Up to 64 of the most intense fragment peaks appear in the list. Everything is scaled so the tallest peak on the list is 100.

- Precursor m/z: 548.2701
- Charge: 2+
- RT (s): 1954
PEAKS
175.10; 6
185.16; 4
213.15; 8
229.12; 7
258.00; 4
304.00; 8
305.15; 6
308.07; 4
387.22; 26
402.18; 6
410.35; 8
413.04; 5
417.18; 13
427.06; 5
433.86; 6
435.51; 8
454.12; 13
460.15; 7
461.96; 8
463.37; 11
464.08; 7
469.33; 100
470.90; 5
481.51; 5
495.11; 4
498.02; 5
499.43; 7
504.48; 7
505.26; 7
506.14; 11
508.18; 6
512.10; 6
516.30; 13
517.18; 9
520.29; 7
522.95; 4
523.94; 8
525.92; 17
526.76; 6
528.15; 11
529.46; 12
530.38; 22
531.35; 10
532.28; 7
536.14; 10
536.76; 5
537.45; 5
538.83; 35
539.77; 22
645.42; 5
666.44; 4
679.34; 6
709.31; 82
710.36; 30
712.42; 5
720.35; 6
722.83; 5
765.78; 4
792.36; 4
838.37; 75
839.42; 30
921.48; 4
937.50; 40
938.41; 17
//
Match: SAVEYEIER
Assignment confidence: 99%
PTMs: none | Chemical formula: C47H74N12O18 | Matched intensity: 56% | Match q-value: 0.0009 | Order not shown by the fragments: S1-A2, Y5-E6
Annotation: 175.10 y1, 304.00 y2, 387.22 b4, 417.18 y3, 469.33 y7++, 538.83 parent-H2O++, 679.34 b6, 709.31 y5, 710.36 y5 isotope, 792.36 b7, 838.37 y6, 839.42 y6 isotope, 921.48 b8, 937.50 y7, 938.41 y7 isotope

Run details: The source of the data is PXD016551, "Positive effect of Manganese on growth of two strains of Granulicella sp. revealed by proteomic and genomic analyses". Species sampled: Granulicella sp. Conditions of this sample: strain: WH15; genome: CP042596; material: cells (cytosolic protein extract); time: day 4 of growth; medium: PSYL5 medium. Digestion enzyme: trypsin. The peptide ions were fragmented by CID; the mass spectrometer was LTQ Orbitrap Velos. MS2 resolution: low (0.5 m/z tolerance).